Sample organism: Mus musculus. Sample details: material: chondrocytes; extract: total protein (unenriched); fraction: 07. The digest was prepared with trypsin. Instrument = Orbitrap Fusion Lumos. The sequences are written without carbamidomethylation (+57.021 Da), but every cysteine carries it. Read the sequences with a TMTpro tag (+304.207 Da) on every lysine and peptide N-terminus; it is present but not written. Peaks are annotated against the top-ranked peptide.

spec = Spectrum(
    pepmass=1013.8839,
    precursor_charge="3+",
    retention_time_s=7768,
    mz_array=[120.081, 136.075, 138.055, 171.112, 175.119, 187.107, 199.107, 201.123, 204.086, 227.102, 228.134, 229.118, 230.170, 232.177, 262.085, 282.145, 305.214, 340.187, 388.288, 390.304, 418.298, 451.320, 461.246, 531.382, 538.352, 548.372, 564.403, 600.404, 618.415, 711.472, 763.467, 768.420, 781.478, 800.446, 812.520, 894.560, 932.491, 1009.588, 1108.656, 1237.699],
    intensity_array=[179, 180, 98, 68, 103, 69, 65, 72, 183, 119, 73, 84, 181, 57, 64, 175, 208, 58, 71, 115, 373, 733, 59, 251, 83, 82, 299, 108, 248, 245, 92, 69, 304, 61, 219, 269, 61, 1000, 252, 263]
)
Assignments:
- y1 +K, 451.320
- y2 +L, 564.403
- y3 +F, 711.472
- y4 +T, 812.520
- b1 +L, 418.298
- b2 +L, 531.382
- b3 +S, 618.415
- b4 +Y, 781.478
- b5 +L, 894.560
- b6 +D, 1009.588
- b7 +V, 1108.656
- b8 +E, 1237.699
- b3-H2O, 600.404
- b4-H2O, 763.467
- a1, 390.304
- internal LS, 201.123
- internal IN, 228.134
- internal LD, 229.118
- internal NM(ox), 262.085
- imm(F), 120.081
- imm(Y), 136.075
- cleaved tag, 305.214
Suggested sequence: LLSYLDVEGNSINM(ox)VQMTFLK (55%); alternatively LLSYLDVEGNSINMVQM(ox)TFLK (40%)
Protein's organism: Mus musculus